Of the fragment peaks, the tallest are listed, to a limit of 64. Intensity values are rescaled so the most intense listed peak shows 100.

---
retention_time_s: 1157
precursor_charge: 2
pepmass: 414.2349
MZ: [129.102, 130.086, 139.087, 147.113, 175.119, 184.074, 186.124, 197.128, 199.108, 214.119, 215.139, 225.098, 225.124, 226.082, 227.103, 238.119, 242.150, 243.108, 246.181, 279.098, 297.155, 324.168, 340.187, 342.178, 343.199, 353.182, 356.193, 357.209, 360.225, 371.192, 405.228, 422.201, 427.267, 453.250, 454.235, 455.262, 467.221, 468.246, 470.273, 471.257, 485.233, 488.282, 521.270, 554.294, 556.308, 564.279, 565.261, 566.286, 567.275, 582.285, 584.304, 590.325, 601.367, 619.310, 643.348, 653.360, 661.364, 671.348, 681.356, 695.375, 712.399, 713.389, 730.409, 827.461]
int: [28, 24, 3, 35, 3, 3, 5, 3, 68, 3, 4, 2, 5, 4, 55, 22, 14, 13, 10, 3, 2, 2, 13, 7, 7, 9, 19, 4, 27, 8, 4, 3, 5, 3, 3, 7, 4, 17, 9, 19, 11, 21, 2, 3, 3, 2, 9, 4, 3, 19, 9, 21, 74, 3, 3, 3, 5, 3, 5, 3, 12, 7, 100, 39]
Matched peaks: 147.113 is y(1), 246.181 is y(2), 360.225 is y(3), 488.282 is y(4), 601.367 is y(5), 730.409 is y(6), 227.103 is b(2), 340.187 is b(3), 468.246 is b(4), 582.285 is b(5), 681.356 is b(6), 129.102 is y(1)-H2O, 130.086 is y(1)-NH3, 343.199 is y(3)-NH3, 470.273 is y(4)-H2O, 471.257 is y(4)-NH3, 712.399 is y(6)-H2O, 713.389 is y(6)-NH3, 564.279 is b(5)-H2O, 565.261 is b(5)-NH3, 199.108 is a(2), 554.294 is a(5), 653.360 is a(6), 405.228 is precursor-H2O 2+, 827.461 is precursor, 186.124 is int. NV-CO, 214.119 is int. NV, 242.150 is int. IQ, 243.108 is int. QN, 342.178 is int. QNV, 353.182 is int. EIQ-H2O, 356.193 is int. IQN, 371.192 is int. EIQ, 455.262 is int. IQNV, 485.233 is int. EIQN
Peptide candidates:
1) PEIQNVK [confident, 99%]
Chemical formula: C36H62N10O12
Matched intensity: 84%
Bonds covered: 6 of 6
Organism: Homo sapiens
Precursor neutral mass: 826.455 Da
Cleavage: one end was not made by the enzyme
Stretches of unproven order: none

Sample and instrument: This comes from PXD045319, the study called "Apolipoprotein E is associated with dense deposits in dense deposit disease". Species sampled: Homo sapiens. Sample details: material: laser-microdissected glomeruli (FFPE kidney biopsy). Protease: trypsin.